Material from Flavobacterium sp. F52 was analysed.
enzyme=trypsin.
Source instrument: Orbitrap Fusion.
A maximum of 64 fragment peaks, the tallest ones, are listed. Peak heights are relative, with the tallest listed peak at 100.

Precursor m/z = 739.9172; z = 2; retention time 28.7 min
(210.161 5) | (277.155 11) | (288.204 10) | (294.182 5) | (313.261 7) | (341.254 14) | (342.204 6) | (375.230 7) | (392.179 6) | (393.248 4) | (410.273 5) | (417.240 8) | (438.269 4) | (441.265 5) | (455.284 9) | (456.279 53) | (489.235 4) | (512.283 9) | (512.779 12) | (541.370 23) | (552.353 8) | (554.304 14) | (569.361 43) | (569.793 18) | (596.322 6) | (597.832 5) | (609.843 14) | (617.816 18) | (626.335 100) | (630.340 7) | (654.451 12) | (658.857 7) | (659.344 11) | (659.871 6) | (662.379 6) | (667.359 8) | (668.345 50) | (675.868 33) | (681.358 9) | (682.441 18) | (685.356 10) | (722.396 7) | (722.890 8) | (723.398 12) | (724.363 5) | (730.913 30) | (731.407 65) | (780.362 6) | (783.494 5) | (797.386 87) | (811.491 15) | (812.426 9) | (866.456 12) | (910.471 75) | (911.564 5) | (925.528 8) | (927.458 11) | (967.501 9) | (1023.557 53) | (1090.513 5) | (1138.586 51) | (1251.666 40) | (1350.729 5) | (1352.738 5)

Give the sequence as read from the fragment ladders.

The precursor has m/z 739.9172 and charge 2+, which gives a neutral mass of 1477.820 Da.

y ladder from the C-terminus, baseline water + proton = 19.018:
y2 288.204: +269.186 = a gap that could be L/I + R
y3 417.240: +129.036 = E
y4 554.304: +137.064 = H
y5 668.345: +114.041 = N
y6 797.386: +129.041 = E
y7 910.471: +113.085 = L/I
y8 1023.557: +113.086 = L/I
y9 1138.586: +115.029 = D
y10 1251.666: +113.080 = L/I
y11 1350.729: +99.063 = V
Delta mass, final y ion to intact peptide (MH+): 128.10 = K

b ions, from the N-terminus, starting at a proton (1.007):
b 341.254: +340.247 = an unresolved gap
b 456.279: +115.025 = D
b 569.361: +113.082 = L/I
b 682.441: +113.080 = L/I
b 811.491: +129.050 = E
b 925.528: +114.037 = N

Combined: KVLDLLENHE{269.186}. These steps give only the mass of each gap. Any L could be I.

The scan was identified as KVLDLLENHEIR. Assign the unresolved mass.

Gap 269.186 -> IR (269.185)
Total: 1477.825 Da calculated, 1477.820 Da from the precursor.

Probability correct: 0.99
Labelled peaks: b2-18 = 210.161, y2 = 288.204, a3 = 313.261, b3 = 341.254, internal LDL = 342.204, y3 = 417.240, b4-18 = 438.269, internal LDLL = 455.284, b4 = 456.279, y8^2 = 512.283, a5 = 541.370, y4 = 554.304, b5 = 569.361, y9^2 = 569.793, b10^2 = 596.322, y10-17^2 = 617.816, y10^2 = 626.335, a6 = 654.451, y11-17^2 = 667.359, y5 = 668.345, y11^2 = 675.868, b6 = 682.441, parent-18^2 = 730.913, parent-17^2 = 731.407, y6-17 = 780.362, a7 = 783.494, y6 = 797.386, b7 = 811.491, y7 = 910.471, b8 = 925.528, y8 = 1023.557, y9 = 1138.586, y10 = 1251.666, y11 = 1350.729